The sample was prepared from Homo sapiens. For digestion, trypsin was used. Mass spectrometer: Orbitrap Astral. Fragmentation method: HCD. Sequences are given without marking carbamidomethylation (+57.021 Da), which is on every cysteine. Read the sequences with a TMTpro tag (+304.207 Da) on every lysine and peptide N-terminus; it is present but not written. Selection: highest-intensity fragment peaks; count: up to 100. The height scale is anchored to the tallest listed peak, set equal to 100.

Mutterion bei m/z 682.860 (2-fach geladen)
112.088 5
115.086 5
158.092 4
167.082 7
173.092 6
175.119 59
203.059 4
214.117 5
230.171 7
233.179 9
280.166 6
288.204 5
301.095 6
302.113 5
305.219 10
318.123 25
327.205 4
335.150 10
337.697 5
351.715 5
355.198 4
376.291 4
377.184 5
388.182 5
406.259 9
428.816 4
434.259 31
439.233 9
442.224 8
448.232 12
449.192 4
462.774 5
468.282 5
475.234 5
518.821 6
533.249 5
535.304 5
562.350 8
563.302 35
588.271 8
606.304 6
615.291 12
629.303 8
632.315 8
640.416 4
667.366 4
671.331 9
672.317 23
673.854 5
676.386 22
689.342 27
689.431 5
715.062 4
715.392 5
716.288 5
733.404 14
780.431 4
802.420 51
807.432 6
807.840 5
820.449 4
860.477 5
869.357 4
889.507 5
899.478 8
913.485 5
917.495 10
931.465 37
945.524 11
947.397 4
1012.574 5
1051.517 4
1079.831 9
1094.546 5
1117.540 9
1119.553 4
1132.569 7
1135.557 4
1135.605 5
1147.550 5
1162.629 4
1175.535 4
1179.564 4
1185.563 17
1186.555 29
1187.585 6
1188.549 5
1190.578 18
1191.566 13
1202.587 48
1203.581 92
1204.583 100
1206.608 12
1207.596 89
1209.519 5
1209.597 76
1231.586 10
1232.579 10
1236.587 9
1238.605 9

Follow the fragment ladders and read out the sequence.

The precursor m/z of 682.860 at charge 2+ translates to a neutral mass of 1363.705 Da.

y series | from C-terminus | start H2O + H+ (19.018):
y1 175.119: +156.101 = R
y2 335.150: +160.031 = C(+57.02)
y3 448.232: +113.082 = L/I
y5 632.315: +184.083 = a gap, perhaps P + S
y6 689.342: +57.027 = G
y7 802.420: +113.078 = L/I
y8 931.465: +129.045 = E
Interval from the last y ion to the full peptide (MH+): 433.25 = E with the terminal +304.21

In the b series, reading runs from the N-terminus and begins at a proton (1.007):
b1 434.259: +433.252 = E with the terminal +304.21
b2 563.302: +129.043 = E
b3 676.386: +113.084 = L/I
b4 733.404: +57.018 = G
b6 917.495: +184.091 = a gap, perhaps P + S
Whole peptide (MH+, less water) minus the last b ion: 429.21 = a gap of unknown composition

These steps get as far as EELG[184.091 Da]LCR, leaving the gaps open. Leu and Ile weigh the same, so both are written L.

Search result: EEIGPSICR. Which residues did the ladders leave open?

- PS: calculated 184.085, observed 184.091
Total: 1363.709 Da calculated, 1363.705 Da from the precursor.

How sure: confident
Assignments: 175.119: y1; 802.420: y7; 931.465: y8; 563.302: b2; 434.259: b1; 689.342: y6; 318.123: y2-NH3; 672.317: y6-NH3; 676.386: b3; 733.404: b4; 615.291: y5-NH3; 448.232: y3; 917.495: b6; 335.150: y2; 406.259: a1; 671.331: y6-H2O; 899.478: b6-H2O; 632.315: y5; 535.304: a2; 673.854: prec-H2O^2+; 715.392: b4-H2O; 112.088: Imm-R-NH3; 1012.574: b7-H2O; 158.092: y1-NH3; 355.198: int IGPS